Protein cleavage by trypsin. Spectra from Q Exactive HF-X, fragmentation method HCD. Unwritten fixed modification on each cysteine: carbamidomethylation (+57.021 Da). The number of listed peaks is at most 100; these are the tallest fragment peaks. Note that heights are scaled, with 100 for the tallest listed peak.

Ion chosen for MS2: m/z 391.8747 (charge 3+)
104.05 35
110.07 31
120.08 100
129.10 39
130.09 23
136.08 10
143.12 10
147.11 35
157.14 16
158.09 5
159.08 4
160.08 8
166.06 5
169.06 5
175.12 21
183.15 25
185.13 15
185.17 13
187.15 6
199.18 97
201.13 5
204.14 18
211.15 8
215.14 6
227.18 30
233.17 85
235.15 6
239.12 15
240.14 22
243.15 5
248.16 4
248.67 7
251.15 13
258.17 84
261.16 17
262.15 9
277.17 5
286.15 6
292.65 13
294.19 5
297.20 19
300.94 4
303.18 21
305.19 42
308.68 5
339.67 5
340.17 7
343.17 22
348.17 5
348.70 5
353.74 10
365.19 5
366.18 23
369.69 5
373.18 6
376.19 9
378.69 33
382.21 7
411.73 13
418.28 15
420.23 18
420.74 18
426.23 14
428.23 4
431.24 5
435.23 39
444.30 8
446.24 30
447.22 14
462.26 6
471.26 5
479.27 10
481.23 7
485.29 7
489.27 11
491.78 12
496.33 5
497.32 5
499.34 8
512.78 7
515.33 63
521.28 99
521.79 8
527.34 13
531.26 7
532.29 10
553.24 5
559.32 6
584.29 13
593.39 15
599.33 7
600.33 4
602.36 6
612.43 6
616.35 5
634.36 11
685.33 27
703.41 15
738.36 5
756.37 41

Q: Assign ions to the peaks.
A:
y1-H2O: 129.10
y1: 147.11
Imm-M: 104.05
Imm-H: 110.07
b6: 685.33
y1-NH3: 130.09
b6++: 343.17
y7++: 420.74
y6: 703.41
y7-H2O++: 411.73
y4: 489.27
y3: 376.19
y9++: 521.79
y9-H2O++: 512.78
y8-H2O++: 462.26
y5: 602.36
y8++: 471.26

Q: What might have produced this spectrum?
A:
- MTTHTLINDK (0.99)

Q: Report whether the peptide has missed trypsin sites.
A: Zero missed sites.

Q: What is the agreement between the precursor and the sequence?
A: The calculated m/z equals 391.8693; accordingly, the error equals +13.9 ppm.